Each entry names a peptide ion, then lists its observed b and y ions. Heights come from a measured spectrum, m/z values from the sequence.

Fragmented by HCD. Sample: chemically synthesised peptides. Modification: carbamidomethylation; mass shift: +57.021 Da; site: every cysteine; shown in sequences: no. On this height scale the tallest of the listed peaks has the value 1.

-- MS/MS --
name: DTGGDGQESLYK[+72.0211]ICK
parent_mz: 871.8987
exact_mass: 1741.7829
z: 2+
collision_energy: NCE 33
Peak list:
147.113 | 1.000 (y1); 217.082 | 0.931 (b2); 331.125 | 0.550 (b4); 760.274 | 0.361 (b8); 631.232 | 0.354 (b7); 1469.694 | 0.345 (y12); 446.152 | 0.344 (b5); 960.391 | 0.274 (b10)
1297.646 | 0.263 (y10); 1526.716 | 0.216 (y13)

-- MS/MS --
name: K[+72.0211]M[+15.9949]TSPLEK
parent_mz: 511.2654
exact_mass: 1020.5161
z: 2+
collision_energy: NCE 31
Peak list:
674.372 | 1.000 (y6); 147.113 | 0.955 (y1); 486.292 | 0.461 (y4); 348.159 | 0.455 (b2); 821.407 | 0.318 (y7); 536.238 | 0.316 (b4); 276.155 | 0.266 (y2); 573.324 | 0.237 (y5)
449.206 | 0.225 (b3); 746.375 | 0.147 (b6); 317.149 | 0.109 (b5++); 633.291 | 0.050 (b5); 287.166 | 0.013 (y5++); 337.690 | 0.009 (y6++); 373.691 | 0.004 (b6++); 268.623 | 0.003 (b4++)

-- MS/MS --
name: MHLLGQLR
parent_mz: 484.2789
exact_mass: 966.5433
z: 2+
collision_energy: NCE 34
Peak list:
699.451 | 1.000 (y6); 269.107 | 0.782 (b2); 586.367 | 0.662 (y5); 382.191 | 0.243 (b3); 473.283 | 0.242 (y4); 418.759 | 0.228 (y7++); 175.119 | 0.127 (y1); 836.510 | 0.115 (y7)
288.203 | 0.020 (y2); 416.262 | 0.015 (y3); 495.275 | 0.010 (b4); 680.355 | 0.007 (b6)

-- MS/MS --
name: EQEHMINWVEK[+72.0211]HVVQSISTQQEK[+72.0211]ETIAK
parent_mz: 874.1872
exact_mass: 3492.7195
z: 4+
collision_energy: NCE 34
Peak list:
1018.542 | 1.000 (y8); 916.443 | 0.759 (b14++); 866.909 | 0.728 (b13++); 218.150 | 0.727 (y2); 890.483 | 0.657 (y7); 147.113 | 0.589 (y1); 483.259 | 0.467 (y12+++); 980.473 | 0.430 (b15++)
1023.989 | 0.414 (b16++); 561.324 | 0.408 (y5); 817.375 | 0.334 (b12++); 1334.680 | 0.294 (y11)

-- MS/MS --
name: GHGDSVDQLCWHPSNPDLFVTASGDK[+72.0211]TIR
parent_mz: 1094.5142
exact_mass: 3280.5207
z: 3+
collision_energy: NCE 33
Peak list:
195.088 | 1.000 (b2); 1020.532 | 0.615 (y9); 589.367 | 0.457 (y4); 1119.600 | 0.455 (y10); 1591.833 | 0.405 (y14); 1889.960 | 0.353 (y17); 1266.669 | 0.349 (y11); 175.119 | 0.323 (y1)
1379.753 | 0.295 (y12); 919.484 | 0.255 (y8); 909.406 | 0.224 (b9); 367.136 | 0.217 (b4); 848.447 | 0.216 (y7); 761.415 | 0.153 (y6); 796.322 | 0.141 (b8); 454.168 | 0.122 (b5)
252.109 | 0.113 (b3); 668.263 | 0.107 (b7); 1255.516 | 0.106 (b11); 553.237 | 0.094 (b6); 1494.780 | 0.093 (y13); 1792.908 | 0.092 (y16)

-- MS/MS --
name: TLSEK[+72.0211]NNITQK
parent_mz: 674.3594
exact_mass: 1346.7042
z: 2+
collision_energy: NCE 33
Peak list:
1133.580 | 1.000 (y9); 376.219 | 0.451 (y3); 215.139 | 0.419 (b2); 147.113 | 0.408 (y1); 917.505 | 0.381 (y7); 717.389 | 0.315 (y6); 1046.548 | 0.169 (y8); 275.171 | 0.132 (y2)
859.416 | 0.110 (b7); 603.346 | 0.103 (y5); 459.256 | 0.063 (y7++); 489.303 | 0.062 (y4); 302.171 | 0.058 (b3); 567.293 | 0.053 (y9++)

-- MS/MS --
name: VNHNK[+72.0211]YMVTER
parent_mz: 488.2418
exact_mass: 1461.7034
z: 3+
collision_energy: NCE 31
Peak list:
504.278 | 1.000 (y4); 635.318 | 0.835 (y5); 405.209 | 0.754 (y3); 175.119 | 0.478 (y1); 665.337 | 0.384 (b5); 333.172 | 0.270 (b5++); 828.400 | 0.211 (b6); 798.381 | 0.192 (y6)
465.220 | 0.146 (b4); 351.178 | 0.136 (b3); 304.162 | 0.133 (y2); 203.108 | 0.117 (y3++); 959.440 | 0.099 (b7); 414.704 | 0.059 (b6++); 682.325 | 0.049 (y10++); 1112.541 | 0.022 (y8)
252.642 | 0.018 (y4++); 214.119 | 0.017 (b2); 318.163 | 0.013 (y5++); 625.303 | 0.011 (y9++); 998.498 | 0.004 (y7)

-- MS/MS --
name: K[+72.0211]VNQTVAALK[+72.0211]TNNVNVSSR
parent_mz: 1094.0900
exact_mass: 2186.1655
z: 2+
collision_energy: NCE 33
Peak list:
1445.771 | 1.000 (y13); 1190.612 | 0.666 (y10); 1374.734 | 0.597 (y12); 1303.696 | 0.532 (y11); 990.496 | 0.495 (y9); 1544.839 | 0.408 (y14); 349.183 | 0.360 (y3); 1645.887 | 0.275 (y15)
175.119 | 0.225 (y1); 300.192 | 0.222 (b2); 562.294 | 0.207 (y5); 414.235 | 0.199 (b3); 889.449 | 0.187 (y8); 643.341 | 0.171 (b5); 542.293 | 0.159 (b4)

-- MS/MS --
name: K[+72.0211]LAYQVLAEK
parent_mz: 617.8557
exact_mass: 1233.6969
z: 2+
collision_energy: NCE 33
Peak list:
921.504 | 1.000 (y8); 850.467 | 0.334 (y7); 385.245 | 0.326 (b3); 1034.588 | 0.284 (y9); 314.207 | 0.249 (b2); 347.193 | 0.224 (y3); 460.277 | 0.219 (y4); 559.345 | 0.153 (y5)
147.113 | 0.136 (y1); 687.404 | 0.106 (y6); 276.155 | 0.068 (y2); 959.556 | 0.053 (b8); 775.435 | 0.045 (b6); 676.366 | 0.037 (b5); 548.308 | 0.014 (b4); 388.221 | 0.013 (b6++)
338.687 | 0.010 (b5++)

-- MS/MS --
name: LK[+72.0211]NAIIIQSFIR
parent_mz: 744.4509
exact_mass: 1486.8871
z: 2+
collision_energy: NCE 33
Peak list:
1174.694 | 1.000 (y10); 876.530 | 0.654 (y7); 989.614 | 0.478 (y8); 314.207 | 0.450 (b2); 763.446 | 0.341 (y6); 1060.651 | 0.293 (y9); 499.287 | 0.209 (b4); 428.250 | 0.168 (b3)
175.119 | 0.167 (y1); 650.362 | 0.141 (y5); 522.303 | 0.094 (y4); 612.372 | 0.065 (b5); 288.203 | 0.026 (y2); 435.271 | 0.018 (y3); 725.456 | 0.018 (b6)

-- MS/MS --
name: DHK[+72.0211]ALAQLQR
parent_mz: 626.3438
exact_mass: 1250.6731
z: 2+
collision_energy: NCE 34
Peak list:
799.478 | 1.000 (y7); 999.595 | 0.858 (y8); 253.093 | 0.832 (b2); 453.209 | 0.466 (b3); 728.441 | 0.358 (y6); 615.357 | 0.304 (y5); 524.246 | 0.185 (b4); 175.119 | 0.184 (y1)
568.830 | 0.143 (y9++); 544.320 | 0.094 (y4); 637.330 | 0.075 (b5); 416.262 | 0.057 (y3); 303.178 | 0.057 (y2); 708.367 | 0.035 (b6); 836.426 | 0.028 (b7); 500.301 | 0.014 (y8++)
949.510 | 0.010 (b8)